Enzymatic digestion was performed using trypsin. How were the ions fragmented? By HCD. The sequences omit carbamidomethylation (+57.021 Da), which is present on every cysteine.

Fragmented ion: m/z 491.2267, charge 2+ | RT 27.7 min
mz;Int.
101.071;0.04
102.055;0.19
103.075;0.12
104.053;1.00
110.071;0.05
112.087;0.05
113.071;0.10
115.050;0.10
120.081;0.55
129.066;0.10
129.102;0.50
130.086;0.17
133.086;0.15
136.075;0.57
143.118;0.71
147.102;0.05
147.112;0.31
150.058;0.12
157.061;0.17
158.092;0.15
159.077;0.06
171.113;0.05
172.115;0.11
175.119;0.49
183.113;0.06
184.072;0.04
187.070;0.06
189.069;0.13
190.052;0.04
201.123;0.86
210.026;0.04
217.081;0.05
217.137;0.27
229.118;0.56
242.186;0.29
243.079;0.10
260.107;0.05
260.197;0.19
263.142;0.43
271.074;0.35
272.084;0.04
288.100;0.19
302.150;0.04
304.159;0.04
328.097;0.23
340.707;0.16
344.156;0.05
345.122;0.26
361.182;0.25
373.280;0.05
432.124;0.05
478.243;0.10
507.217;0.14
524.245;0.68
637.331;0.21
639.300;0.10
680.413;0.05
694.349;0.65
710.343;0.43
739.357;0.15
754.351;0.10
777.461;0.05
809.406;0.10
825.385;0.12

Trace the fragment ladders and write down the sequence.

The precursor m/z of 491.2267 at charge 2+ translates to a neutral mass of 980.439 Da.

y ions, from the C-terminus, starting at water plus a proton (19.018):
y1 175.119: +156.101 = R
y2 304.159: +129.040 = E
y3 361.182: +57.023 = G
y4 524.245: +163.063 = Y
y5 637.331: +113.086 = L/I
y6 694.349: +57.018 = G
y7 825.385: +131.036 = M
Gap from the last y ion to MH+: 156.06 = N with the terminal +42.01

b series, N-terminal residue first, counted from a proton (1.007):
b1 157.061: +156.054 = N with the terminal +42.01
b2 288.100: +131.039 = M
b3 345.122: +57.022 = G

The peptide matched here is [Acetyl]-NMGLYGER; its mass is calculated as 980.439 Da. The mass differences alone cannot distinguish L from I.

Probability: 99%
Fragment annotation: y1 175.119, y2 304.159, y3 361.182, y4 524.245, y5 637.331, y6 694.349, y7 825.385, b1 157.061, b2 288.100, b3 345.122, y1-NH3 158.092, y3-NH3 344.156, y4-NH3 507.217, b2-NH3 271.074, b3-NH3 328.097, a1 129.066, a2 260.107, int. GL-CO 143.118, int. GE-CO 159.077, int. GL 171.113, int. GE 187.070, int. MG 189.069, int. MGL 302.150, imm. E 102.055, imm. M 104.053, imm. R-NH3 112.087, imm. Y 136.075